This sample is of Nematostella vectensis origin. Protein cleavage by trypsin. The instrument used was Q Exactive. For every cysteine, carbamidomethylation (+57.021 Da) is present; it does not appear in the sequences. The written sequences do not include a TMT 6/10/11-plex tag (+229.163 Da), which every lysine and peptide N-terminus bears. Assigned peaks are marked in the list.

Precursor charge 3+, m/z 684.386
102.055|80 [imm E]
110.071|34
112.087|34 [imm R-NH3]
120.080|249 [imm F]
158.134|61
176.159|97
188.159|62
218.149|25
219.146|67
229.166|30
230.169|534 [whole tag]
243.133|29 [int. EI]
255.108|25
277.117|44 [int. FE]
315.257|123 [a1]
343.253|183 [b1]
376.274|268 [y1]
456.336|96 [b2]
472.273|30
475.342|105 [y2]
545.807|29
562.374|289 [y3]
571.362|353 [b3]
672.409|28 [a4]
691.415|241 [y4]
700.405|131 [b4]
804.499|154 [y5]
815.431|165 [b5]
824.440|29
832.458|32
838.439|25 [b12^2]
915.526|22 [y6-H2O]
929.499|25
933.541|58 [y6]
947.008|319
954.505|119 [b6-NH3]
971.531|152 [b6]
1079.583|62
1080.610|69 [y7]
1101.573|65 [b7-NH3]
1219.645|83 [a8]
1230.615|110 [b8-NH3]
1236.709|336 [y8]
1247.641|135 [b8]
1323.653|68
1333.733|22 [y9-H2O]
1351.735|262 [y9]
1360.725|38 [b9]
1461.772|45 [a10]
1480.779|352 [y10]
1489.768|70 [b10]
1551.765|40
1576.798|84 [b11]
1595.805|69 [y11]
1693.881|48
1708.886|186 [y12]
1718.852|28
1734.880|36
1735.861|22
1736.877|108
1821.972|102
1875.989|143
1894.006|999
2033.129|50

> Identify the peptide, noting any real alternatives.
ILDEDRFEIESVK (very high, 99%)

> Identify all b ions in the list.
b1, b2, b3, b4, b5, b6, b8, b9, b10, b11 and b12.

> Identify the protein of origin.
Ig-like domain-containing protein (NEMVEDRAFT_v1g61775, A7RGL4), residues 171 to 183.

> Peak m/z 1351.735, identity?
The signal at m/z 1351.735 corresponds to y9, namely the last 9 residues (DRFEIESVK), charge 1+.